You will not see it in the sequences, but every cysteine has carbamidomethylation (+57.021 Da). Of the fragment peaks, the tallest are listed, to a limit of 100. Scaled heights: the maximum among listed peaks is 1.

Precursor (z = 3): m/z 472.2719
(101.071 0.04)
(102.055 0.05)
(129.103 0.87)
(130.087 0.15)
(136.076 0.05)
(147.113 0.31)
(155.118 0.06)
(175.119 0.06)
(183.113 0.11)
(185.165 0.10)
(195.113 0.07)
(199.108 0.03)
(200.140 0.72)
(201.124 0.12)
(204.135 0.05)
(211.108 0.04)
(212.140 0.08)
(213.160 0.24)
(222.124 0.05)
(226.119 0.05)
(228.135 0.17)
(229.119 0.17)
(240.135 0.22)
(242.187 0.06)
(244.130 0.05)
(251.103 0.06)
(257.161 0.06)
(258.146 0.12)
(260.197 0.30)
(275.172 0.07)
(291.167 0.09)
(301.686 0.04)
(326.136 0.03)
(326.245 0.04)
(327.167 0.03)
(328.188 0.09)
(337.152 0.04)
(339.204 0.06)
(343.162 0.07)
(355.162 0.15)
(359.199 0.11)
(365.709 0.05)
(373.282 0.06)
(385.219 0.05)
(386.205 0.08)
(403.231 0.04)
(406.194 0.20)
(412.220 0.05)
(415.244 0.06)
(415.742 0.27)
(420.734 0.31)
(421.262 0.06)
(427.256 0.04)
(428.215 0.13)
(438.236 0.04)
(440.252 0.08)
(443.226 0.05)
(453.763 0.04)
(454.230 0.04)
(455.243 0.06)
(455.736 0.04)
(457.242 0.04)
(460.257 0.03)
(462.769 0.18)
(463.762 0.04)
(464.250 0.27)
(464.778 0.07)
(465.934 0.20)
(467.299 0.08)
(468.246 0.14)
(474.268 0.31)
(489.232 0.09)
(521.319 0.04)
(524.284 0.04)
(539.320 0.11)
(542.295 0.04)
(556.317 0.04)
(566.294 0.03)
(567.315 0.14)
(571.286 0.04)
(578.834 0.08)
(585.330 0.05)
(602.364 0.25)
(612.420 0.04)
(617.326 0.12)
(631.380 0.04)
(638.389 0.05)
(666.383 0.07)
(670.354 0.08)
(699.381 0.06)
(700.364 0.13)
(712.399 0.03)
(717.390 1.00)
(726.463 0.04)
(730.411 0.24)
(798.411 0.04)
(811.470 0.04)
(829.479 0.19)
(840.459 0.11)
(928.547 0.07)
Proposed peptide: not identified
Precursor neutral mass: 1413.794 Da

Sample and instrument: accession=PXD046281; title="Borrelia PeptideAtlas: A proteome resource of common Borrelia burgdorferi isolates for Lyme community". Species: Borreliella burgdorferi. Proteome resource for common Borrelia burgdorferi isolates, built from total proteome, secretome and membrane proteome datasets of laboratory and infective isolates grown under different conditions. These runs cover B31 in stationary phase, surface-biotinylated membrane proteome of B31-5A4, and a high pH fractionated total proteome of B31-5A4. The sample: run type: fraction series; strain: B31-5A4; extract: total proteome, high pH reversed-phase fractionation; fraction: fraction 3.